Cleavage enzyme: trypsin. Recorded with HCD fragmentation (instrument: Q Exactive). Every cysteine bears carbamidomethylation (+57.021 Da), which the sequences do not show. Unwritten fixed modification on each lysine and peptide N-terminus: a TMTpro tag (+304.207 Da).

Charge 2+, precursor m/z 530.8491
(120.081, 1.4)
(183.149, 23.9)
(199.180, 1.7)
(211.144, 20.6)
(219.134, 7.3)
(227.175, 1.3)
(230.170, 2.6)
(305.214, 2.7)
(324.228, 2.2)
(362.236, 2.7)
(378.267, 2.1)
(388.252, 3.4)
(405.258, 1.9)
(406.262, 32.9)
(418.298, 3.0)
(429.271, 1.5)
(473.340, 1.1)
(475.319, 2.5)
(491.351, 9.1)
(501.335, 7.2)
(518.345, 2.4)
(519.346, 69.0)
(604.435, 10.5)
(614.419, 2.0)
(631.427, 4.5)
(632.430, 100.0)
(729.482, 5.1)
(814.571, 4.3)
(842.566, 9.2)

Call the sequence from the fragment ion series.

The neutral mass calculated from the precursor m/z 530.8491 and charge 2+ is 1059.684 Da.

b-ion ladder, read starting at the N-terminus, from a single proton (1.007):
b1 406.262: +405.255 = T with the terminal +304.21
b2 519.346: +113.084 = L/I
b3 632.430: +113.084 = L/I
b4 729.482: +97.052 = P
b5 842.566: +113.084 = L/I
What is left from the last b ion to MH+ less water: 200.11 = a gap that fits L/I + S, or T + V (order open)

Sequence with mass gaps: TLLPL<200.11>. Any L could be I.

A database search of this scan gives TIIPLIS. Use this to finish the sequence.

200.11 = IS (calculated 200.116)
Peptide mass: 1059.686 Da (calculated).

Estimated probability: 0.90
Also possible: TLLPLLS: 0.05
Fragment matches, taking the likeliest candidate: internal IP-CO = 183.149; internal II-CO = 199.180; internal IP = 211.144; y2 = 219.134; internal II = 227.175; intact tag = 305.214; internal IIP = 324.228; a1 = 378.267; b1 = 406.262; y4 = 429.271; a2 = 491.351; b2-H2O = 501.335; b2 = 519.346; a3 = 604.435; b3-H2O = 614.419; b3 = 632.430; b4 = 729.482; a5 = 814.571; b5 = 842.566